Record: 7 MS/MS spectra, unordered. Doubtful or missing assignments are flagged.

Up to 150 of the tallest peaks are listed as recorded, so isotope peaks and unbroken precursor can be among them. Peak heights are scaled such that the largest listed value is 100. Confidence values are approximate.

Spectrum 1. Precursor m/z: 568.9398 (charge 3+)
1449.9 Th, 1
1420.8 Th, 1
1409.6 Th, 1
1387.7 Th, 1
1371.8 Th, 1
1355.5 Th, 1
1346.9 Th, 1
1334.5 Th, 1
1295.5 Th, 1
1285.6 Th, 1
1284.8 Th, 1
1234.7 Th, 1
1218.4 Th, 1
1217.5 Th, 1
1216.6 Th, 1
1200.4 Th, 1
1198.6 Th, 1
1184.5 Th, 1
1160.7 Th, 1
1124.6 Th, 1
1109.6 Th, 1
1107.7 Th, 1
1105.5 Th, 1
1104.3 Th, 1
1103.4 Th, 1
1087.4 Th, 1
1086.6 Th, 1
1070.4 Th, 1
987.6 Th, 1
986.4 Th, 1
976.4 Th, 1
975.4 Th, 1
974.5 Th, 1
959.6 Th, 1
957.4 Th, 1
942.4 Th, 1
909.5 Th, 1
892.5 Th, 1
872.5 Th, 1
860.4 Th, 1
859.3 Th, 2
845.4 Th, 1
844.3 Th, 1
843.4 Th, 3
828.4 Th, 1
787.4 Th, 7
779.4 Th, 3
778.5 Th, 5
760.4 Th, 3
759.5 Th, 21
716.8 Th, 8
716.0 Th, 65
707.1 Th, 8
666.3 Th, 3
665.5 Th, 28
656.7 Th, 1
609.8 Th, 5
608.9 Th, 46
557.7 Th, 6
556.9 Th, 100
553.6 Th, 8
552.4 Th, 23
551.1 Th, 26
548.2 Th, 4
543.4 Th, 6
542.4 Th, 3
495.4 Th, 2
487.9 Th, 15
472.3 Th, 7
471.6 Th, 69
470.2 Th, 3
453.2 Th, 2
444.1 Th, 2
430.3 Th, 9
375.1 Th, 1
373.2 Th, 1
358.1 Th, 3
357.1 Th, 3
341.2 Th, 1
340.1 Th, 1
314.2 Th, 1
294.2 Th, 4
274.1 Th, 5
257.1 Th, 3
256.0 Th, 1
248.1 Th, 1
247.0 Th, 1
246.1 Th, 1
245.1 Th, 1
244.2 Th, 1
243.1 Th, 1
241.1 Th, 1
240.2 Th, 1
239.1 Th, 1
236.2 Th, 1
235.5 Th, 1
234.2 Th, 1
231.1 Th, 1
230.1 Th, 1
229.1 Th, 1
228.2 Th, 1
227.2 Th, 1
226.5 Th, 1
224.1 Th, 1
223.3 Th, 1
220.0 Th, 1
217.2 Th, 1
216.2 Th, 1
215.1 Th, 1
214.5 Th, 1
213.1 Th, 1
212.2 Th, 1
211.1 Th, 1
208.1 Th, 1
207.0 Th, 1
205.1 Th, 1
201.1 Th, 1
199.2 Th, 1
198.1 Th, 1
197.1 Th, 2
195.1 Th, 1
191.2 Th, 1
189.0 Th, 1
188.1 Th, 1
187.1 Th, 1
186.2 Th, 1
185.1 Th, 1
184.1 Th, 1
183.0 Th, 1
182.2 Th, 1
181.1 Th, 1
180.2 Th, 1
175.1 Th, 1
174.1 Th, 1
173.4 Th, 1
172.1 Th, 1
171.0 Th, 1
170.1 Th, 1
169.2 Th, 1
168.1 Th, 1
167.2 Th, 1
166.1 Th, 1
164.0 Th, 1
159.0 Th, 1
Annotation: no ion series assigned
Likeliest peptide: not identified

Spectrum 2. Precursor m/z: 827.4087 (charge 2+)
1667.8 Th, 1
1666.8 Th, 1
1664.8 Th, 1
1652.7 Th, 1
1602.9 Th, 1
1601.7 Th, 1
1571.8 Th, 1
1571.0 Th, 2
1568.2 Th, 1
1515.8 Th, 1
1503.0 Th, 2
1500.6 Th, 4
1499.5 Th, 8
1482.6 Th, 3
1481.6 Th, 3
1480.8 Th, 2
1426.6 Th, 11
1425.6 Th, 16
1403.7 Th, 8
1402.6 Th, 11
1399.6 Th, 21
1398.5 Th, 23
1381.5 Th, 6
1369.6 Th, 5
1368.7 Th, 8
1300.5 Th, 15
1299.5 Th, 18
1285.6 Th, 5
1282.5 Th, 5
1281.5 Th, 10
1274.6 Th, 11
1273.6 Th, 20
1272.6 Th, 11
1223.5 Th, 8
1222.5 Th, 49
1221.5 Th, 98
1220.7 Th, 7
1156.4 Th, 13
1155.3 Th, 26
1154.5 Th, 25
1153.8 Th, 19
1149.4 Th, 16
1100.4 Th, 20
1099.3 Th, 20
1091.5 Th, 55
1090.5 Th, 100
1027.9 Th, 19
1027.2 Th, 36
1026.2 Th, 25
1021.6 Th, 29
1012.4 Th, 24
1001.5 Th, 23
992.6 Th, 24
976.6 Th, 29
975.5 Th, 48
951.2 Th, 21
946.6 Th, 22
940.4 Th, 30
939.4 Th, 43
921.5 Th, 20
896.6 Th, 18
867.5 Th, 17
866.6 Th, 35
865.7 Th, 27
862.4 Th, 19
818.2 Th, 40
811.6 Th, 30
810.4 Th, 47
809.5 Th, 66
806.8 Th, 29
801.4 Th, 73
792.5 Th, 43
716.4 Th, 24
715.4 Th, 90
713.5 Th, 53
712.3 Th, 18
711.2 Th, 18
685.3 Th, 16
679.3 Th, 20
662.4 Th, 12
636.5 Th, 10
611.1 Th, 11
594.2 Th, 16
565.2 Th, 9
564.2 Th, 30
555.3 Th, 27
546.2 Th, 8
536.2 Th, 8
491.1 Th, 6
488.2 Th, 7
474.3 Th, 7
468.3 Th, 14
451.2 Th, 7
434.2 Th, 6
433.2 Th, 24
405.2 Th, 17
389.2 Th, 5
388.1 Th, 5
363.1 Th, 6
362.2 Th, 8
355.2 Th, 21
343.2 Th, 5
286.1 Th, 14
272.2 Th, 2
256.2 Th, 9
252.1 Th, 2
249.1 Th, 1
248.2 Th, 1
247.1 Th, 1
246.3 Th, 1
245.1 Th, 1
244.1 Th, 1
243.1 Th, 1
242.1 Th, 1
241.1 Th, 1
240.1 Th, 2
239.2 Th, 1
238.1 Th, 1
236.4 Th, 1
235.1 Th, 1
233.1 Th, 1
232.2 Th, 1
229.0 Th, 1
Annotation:
y2	256.2
b3	286.1
y3	355.2
a4	405.2
b4	433.2
b4 iso1	434.2
y4-NH3	451.2
y4	468.3
y8++	488.2
a5	536.2
b5-H2O	546.2
y5	555.3
b5	564.2
b5 iso1	565.2
b6	679.3
y12++	713.5
y6	715.4
y6 iso1	716.4
precursor-H2O++	818.2
b8	939.4
b8 iso1	940.4
y8	975.5
y8 iso1	976.6
y9	1090.5
y9 iso1	1091.5
b9	1099.3
y10	1221.5
y10 iso1	1222.5
b11-H2O	1281.5
b11-H2O iso1	1282.5
b11	1299.5
b11 iso1	1300.5
y11	1368.7
y11 iso1	1369.6
b12	1398.5
b12 iso1	1399.6
y12	1425.6
y12 iso1	1426.6
b13-H2O	1481.6
b13-H2O iso1	1482.6
Likeliest peptide: DLGFMDFIC[+57.0215]SLVTK[+8.0142]
Est. probability: 0.98
Monoisotopic mass: 1652.8034 Da
Precursor error: -0.3 ppm
Cleavages seen: 10 of 13
Protein's organism: Homo sapiens

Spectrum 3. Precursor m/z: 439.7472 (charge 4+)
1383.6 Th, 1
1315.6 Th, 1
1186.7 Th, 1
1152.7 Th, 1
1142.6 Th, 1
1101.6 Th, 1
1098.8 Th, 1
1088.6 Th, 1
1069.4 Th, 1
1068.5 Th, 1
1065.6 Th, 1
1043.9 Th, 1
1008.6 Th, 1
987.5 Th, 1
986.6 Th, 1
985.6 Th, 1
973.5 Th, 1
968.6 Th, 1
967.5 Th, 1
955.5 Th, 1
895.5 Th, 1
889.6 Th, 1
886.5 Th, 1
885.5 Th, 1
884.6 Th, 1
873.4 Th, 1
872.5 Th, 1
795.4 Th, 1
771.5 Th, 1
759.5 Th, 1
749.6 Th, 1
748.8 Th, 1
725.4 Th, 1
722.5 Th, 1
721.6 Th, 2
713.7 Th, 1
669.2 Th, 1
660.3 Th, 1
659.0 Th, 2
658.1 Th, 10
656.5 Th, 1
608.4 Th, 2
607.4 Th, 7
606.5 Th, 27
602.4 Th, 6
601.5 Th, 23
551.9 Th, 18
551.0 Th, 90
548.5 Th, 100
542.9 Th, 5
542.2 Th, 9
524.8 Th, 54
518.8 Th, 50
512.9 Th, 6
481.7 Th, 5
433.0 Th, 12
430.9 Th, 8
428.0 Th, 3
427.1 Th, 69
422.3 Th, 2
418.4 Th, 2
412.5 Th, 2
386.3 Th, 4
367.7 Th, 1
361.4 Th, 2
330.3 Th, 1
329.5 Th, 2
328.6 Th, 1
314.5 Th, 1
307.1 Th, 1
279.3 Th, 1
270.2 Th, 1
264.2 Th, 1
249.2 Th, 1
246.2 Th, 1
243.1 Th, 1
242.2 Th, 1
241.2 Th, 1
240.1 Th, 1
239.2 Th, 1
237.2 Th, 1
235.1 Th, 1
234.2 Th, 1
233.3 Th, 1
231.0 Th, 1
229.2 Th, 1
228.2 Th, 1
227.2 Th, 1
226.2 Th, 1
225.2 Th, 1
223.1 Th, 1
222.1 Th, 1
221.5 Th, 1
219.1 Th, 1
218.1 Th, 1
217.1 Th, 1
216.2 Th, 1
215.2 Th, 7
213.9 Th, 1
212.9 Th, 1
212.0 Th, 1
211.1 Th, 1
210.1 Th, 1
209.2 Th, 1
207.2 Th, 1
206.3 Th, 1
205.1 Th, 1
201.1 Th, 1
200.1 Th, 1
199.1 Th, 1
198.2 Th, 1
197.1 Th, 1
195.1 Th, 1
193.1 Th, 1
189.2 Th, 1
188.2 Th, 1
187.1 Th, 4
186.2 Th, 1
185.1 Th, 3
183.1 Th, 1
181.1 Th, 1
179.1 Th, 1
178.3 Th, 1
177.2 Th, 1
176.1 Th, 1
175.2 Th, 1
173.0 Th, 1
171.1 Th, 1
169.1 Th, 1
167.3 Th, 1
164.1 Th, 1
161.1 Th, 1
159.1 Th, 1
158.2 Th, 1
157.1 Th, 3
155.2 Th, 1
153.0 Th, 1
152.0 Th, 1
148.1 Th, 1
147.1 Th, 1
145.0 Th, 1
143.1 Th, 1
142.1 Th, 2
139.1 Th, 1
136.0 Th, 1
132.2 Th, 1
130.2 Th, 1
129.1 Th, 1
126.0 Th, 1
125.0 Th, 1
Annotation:
a2	157.1
b2	185.1
y6++	386.3
y11-H2O+++	433.0
y12+++	481.7
y13-H2O+++	518.8
y13+++	524.8
y9-H2O++ or y9-NH3++	542.2
y14+++	548.5
y9++	551.0
y10++	601.5
y11++	658.1
Likeliest peptide: LAEKLTSELITHIC[+57.0215]K
Est. probability: 0.99
Monoisotopic mass: 1754.9601 Da
Precursor error: -0.2 ppm
Cleavages seen: 7 of 14
Protein's organism: Homo sapiens

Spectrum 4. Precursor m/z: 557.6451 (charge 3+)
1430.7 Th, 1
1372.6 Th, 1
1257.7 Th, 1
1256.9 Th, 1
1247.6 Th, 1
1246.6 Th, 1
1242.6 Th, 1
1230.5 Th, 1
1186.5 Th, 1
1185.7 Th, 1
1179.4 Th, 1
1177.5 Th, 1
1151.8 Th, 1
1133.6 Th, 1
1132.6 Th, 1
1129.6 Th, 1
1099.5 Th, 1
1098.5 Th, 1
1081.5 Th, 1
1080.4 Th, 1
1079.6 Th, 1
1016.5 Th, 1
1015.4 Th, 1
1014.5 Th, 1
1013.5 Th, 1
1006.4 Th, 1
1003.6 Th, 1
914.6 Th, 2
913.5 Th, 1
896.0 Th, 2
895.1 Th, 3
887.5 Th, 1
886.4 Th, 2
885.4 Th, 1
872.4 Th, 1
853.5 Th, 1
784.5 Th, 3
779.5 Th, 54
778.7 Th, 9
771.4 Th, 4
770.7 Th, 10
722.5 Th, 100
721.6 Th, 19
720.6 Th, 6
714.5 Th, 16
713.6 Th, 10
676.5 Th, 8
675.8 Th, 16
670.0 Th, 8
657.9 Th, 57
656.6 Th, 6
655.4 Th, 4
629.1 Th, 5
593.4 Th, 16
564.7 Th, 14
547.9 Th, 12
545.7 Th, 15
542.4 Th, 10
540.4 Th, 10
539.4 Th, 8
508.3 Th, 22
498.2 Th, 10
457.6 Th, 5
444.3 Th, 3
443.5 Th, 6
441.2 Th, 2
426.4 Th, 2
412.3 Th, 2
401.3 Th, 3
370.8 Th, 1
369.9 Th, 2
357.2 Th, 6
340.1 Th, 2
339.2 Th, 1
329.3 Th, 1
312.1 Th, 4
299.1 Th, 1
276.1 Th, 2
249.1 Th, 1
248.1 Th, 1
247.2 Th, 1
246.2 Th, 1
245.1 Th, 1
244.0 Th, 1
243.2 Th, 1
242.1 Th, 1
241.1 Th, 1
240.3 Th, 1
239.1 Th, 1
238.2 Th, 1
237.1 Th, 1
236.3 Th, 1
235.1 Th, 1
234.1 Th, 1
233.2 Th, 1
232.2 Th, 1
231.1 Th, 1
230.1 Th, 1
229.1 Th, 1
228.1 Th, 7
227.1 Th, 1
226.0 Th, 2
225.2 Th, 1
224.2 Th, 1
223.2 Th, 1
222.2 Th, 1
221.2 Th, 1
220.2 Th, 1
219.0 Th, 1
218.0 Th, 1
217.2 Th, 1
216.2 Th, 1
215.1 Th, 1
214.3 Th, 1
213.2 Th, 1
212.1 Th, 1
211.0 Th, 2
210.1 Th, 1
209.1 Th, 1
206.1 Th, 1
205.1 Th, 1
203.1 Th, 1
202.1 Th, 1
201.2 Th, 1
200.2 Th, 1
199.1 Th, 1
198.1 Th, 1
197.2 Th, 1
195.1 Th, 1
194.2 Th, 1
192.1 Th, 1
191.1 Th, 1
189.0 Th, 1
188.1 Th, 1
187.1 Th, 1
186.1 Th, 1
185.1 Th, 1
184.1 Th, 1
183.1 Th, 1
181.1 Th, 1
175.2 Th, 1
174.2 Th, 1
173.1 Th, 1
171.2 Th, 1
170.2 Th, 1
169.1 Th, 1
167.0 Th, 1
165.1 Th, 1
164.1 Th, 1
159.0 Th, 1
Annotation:
b2-NH3	211.0
b2	228.1
y2	312.1
b3-NH3	340.1
b3	357.2
y6++	401.3
y3	441.2
y8++	508.3
y9++	564.7
b5	656.6
y10++	657.9
y11-H2O++	713.6
y11++	722.5
y12-H2O++	770.7
y12++	779.5
y6-NH3	784.5
Likeliest peptide: INEWLTLVEK[+4.0251]EMR[+6.0201]
Est. probability: 0.99
Monoisotopic mass: 1669.9107 Da
Precursor error: +1.7 ppm
Cleavages seen: 8 of 12
Protein's organism: Homo sapiens

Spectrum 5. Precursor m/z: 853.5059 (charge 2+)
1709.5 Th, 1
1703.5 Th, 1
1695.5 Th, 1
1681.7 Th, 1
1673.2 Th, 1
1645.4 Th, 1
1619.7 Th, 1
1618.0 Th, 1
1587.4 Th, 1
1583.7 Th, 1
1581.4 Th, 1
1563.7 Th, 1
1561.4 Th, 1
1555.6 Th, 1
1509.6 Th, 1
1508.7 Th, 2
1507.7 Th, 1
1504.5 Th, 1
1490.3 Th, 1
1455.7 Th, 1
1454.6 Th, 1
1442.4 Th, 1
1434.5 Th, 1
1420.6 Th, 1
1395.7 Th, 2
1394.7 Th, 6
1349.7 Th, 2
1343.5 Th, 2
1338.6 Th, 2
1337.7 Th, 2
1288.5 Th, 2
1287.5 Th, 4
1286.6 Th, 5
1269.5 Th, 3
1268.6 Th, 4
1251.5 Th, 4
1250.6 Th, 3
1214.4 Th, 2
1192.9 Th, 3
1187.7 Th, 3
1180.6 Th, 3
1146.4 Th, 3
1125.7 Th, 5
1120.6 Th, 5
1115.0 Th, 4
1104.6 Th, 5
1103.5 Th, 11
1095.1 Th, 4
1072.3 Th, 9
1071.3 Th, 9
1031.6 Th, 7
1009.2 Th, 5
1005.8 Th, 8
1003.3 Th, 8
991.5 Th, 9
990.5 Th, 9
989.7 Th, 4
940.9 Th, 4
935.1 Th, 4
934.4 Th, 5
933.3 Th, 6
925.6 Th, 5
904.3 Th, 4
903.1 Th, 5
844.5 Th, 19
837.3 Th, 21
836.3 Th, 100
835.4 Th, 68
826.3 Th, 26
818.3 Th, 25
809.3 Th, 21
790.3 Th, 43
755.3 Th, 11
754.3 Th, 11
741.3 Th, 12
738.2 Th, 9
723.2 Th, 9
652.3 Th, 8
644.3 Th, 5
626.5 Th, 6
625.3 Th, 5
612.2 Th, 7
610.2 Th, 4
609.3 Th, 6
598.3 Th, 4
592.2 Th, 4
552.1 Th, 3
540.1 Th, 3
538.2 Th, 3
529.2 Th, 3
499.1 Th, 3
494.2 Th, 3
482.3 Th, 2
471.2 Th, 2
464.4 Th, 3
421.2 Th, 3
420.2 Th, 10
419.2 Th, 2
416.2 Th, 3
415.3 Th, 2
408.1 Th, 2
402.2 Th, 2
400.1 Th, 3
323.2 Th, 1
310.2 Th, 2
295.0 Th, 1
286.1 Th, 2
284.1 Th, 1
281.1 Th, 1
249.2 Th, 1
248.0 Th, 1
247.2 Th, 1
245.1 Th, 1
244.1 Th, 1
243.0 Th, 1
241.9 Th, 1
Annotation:
y4-H2O	402.2
y4	420.2
y4 iso1	421.2
y15++	754.3
b8-H2O	755.3
precursor-H2O++	844.5
y10	990.5
y11	1103.5
y11 iso1	1104.6
y12	1250.6
b13-H2O	1268.6
b13-H2O iso1	1269.5
b13	1286.6
b13 iso1	1287.5
y13	1337.7
y13 iso1	1338.6
y14	1394.7
y14 iso1	1395.7
Likeliest peptide: TPIGSFLGSLSLLPATK[+4.0251]
Est. probability: 0.75
Other contenders: something unlisted, 0.25

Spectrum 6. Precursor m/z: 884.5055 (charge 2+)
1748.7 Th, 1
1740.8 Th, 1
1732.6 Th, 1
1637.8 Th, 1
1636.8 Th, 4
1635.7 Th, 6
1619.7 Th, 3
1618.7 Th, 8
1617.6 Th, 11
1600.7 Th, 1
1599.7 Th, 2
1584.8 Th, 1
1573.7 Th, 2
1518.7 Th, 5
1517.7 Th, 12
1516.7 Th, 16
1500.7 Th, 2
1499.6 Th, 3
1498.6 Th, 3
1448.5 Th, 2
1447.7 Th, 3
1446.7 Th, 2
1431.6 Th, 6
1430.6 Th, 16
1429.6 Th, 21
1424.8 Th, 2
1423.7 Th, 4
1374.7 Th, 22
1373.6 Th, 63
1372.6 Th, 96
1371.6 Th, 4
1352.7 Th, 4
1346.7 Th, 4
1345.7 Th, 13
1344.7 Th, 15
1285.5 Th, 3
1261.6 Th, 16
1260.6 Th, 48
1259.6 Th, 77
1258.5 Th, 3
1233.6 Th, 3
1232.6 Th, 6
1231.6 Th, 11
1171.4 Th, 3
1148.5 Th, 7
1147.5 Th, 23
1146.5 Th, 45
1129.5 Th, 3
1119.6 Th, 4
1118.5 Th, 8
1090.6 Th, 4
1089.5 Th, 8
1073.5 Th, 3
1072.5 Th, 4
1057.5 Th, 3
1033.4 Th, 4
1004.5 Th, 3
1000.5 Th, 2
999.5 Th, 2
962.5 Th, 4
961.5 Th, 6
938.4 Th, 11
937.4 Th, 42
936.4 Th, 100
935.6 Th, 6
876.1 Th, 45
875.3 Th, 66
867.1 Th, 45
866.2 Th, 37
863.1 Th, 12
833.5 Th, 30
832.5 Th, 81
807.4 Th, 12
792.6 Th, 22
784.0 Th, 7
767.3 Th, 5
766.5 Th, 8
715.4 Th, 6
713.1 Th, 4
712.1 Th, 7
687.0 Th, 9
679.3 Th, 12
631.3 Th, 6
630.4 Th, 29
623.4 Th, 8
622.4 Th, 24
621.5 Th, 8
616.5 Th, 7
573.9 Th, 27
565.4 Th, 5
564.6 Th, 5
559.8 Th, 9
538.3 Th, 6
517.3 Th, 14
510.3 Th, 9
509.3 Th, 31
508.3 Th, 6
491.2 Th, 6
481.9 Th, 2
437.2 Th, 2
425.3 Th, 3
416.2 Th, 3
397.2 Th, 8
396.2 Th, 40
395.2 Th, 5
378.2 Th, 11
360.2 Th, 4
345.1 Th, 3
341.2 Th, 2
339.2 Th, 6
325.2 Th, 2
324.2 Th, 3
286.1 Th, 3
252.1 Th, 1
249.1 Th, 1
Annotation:
y2	252.1
y3	339.2
b3	345.1
y4-H2O	378.2
y4	396.2
y4 iso1	397.2
b4	416.2
y5-H2O	491.2
y5	509.3
y5 iso1	510.3
b9++ or b5	517.3
b10++	573.9
y6	622.4
y6 iso1	623.4
b11++	630.4
b6	679.3
b12++	687.0
y14++	792.6
b7	807.4
y8	832.5
y8 iso1	833.5
precursor-H2O++	875.3
b8	936.4
b8 iso1	937.4
y9	961.5
y9 iso1	962.5
b9	1033.4
y10-NH3	1072.5
y10-NH3 iso1	1073.5
y10	1089.5
y10 iso1	1090.6
a10	1118.5
b10-NH3	1129.5
b10	1146.5
b10 iso1	1147.5
a11	1231.6
b11	1259.6
b11 iso1	1260.6
a12	1344.7
y12	1352.7
b12	1372.6
b12 iso1	1373.6
y13	1423.7
y13 iso1	1424.8
b13	1429.6
b13 iso1	1430.6
b14-NH3	1499.6
b14-NH3 iso1	1500.7
b14	1516.7
b14 iso1	1517.7
b15-H2O	1599.7
b15	1617.6
b15 iso1	1618.7
Likeliest peptide: ALC[+57.0215]ATR[+6.0201]QEPLLIGSTK[+4.0251]
Est. probability: 0.99
Monoisotopic mass: 1766.9958 Da
Precursor error: +0.4 ppm
Cleavages seen: 13 of 15
Protein's organism: Homo sapiens

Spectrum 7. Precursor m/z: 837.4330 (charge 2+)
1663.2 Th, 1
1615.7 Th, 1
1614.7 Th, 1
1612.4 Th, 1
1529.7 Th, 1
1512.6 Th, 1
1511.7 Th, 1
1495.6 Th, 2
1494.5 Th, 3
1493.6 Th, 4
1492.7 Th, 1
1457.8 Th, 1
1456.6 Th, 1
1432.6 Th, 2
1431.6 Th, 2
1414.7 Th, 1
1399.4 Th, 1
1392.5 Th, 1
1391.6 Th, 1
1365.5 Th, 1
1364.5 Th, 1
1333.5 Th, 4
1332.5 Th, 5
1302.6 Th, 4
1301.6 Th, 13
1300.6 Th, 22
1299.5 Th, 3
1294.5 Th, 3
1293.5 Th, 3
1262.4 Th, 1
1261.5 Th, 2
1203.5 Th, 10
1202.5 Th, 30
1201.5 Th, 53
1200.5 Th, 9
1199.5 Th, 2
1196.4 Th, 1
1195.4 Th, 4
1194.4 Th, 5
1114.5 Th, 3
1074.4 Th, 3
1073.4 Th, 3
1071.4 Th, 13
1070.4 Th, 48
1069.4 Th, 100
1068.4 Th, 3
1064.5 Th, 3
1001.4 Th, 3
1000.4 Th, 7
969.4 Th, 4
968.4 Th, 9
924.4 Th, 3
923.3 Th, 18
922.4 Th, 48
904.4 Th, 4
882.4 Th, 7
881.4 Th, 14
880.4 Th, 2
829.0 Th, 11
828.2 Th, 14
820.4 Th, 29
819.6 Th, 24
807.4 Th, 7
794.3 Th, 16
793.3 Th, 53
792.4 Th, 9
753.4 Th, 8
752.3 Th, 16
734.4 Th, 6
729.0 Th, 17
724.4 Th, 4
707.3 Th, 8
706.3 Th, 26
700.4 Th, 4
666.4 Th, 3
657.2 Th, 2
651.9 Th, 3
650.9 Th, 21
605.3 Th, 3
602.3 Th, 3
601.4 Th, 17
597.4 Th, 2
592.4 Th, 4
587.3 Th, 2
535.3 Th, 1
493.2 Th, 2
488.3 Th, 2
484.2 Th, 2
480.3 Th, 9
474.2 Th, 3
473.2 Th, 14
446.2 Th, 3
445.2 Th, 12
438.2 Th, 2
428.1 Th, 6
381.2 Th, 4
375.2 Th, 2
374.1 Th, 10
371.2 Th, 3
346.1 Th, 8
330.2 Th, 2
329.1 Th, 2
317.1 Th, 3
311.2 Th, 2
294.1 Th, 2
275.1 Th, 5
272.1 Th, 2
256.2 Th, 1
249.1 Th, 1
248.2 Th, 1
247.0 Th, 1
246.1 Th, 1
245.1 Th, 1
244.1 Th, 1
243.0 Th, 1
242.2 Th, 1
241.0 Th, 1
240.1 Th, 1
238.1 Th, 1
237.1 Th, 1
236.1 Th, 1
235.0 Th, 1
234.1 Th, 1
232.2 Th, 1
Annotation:
b3	275.1
a4	346.1
b4	374.1
b4 iso1	375.2
y3	381.2
a5	445.2
b5	473.2
b5 iso1	474.2
y4	480.3
b6-H2O	587.3
y10++	601.4
b6	605.3
y11++	650.9
y12++	700.4
y6	706.3
y6 iso1	707.3
a7	724.4
y13++	729.0
b7-H2O	734.4
b7	752.3
b7 iso1	753.4
y7	793.3
y7 iso1	794.3
precursor-H2O++	828.2
b8	881.4
b8 iso1	882.4
y8-H2O	904.4
y8	922.4
y8 iso1	923.3
b9	968.4
b9 iso1	969.4
y9	1069.4
y9 iso1	1070.4
b11	1194.4
b11 iso1	1195.4
y10	1201.5
y10 iso1	1202.5
b12	1293.5
b12 iso1	1294.5
y11	1300.6
y11 iso1	1301.6
b14	1493.6
b14 iso1	1494.5
Likeliest peptide: GC[+57.0215]GVVK[+4.0251]FESPEVAER[+6.0201]
Est. probability: 0.99
Monoisotopic mass: 1672.8488 Da
Precursor error: +1.6 ppm
Cleavages seen: 11 of 14
Protein's organism: Homo sapiens

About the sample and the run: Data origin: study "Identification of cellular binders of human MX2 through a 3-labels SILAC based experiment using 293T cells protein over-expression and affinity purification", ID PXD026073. This one is from Homo sapiens. SILAC-labelled 293T cells transfected with tagged constructs; streptavidin affinity purification; pooled samples on SDS-PAGE, in-gel trypsin digestion; nanoLC C18 reversed phase, Orbitrap Velos Pro, data-dependent Top20 CID. Peptides were generated by digestion with trypsin. Acquisition was done on LTQ Orbitrap Velos. MS2 resolution: low (0.5 m/z tolerance).